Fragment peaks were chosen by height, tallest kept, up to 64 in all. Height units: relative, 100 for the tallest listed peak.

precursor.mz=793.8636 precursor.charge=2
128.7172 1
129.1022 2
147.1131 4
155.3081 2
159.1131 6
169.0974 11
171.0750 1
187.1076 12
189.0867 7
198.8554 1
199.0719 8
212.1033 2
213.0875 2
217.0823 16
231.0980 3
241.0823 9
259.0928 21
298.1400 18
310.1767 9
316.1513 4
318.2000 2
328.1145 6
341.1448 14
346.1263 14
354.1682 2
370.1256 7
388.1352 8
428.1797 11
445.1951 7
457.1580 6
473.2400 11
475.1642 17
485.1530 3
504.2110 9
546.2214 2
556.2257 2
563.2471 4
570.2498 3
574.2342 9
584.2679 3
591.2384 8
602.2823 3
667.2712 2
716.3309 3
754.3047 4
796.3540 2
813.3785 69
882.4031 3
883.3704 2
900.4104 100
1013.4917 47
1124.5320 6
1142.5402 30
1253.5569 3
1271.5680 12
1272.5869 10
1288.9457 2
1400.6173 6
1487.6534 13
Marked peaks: y7 (900.4104), y6 (813.3785), y8 (1013.4917), y9 (1142.5402), internal EE (259.0928), b3-H2O (298.1400), internal SEEE (475.1642), internal SE (217.0823), internal SEE (346.1263), internal PNE (341.1448), y12 (1487.6534), y10 (1271.5680), b2 (187.1076), internal SPNE (428.1797), b2-H2O (169.0974), y3 (473.2400), internal EE-H2O (241.0823), b5 (574.2342), internal PNEY (504.2110), y2 (310.1767), internal EEE (388.1352), internal SE-H2O (199.0719), internal SE-CO (189.0867), b4 (445.1951), internal EEE-H2O (370.1256), a2 (159.1131), internal SEE-H2O (328.1145), y11 (1400.6173), y9-H2O (1124.5320), y1 (147.1131), b3 (316.1513), y4 (602.2823), internal EE-CO (231.0980), y4-H2O (584.2679), y7-H2O (882.4031), y5 (716.3309), y10-H2O (1253.5569), internal PNEYY (667.2712), y6-NH3 (796.3540), b5-H2O (556.2257), internal PN (212.1033), y1-H2O (129.1022)
Possible peptides:
1) VSEEEISPNEYYK [0.99]
Modified residues: none | Molecular formula: C70H103N15O27 | Calculated mass: 1585.7148 Da | Matched intensity: 91% | Bond coverage: 12 of 12 | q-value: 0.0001 | From protein: Lysine--tRNA ligase (LOC113493447, A0A7E5VG71) | Protein positions: 65-77 | Protein's organism: Trichoplusia ni | Neutral mass: 1585.713 Da | Order taken from the database: none

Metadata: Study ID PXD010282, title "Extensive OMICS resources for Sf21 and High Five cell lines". The study covers Spodoptera frugiperda and Trichoplusia ni. Recorded for this sample: strain: High Five; material: cells; extract: tryptic peptides, high pH reversed-phase prefractionated; method: MaxQuant Andromeda peak list, HCD FTMS. Enzyme used for proteolysis: trypsin. Charge deconvolution was applied to those fragments whose charge was readable.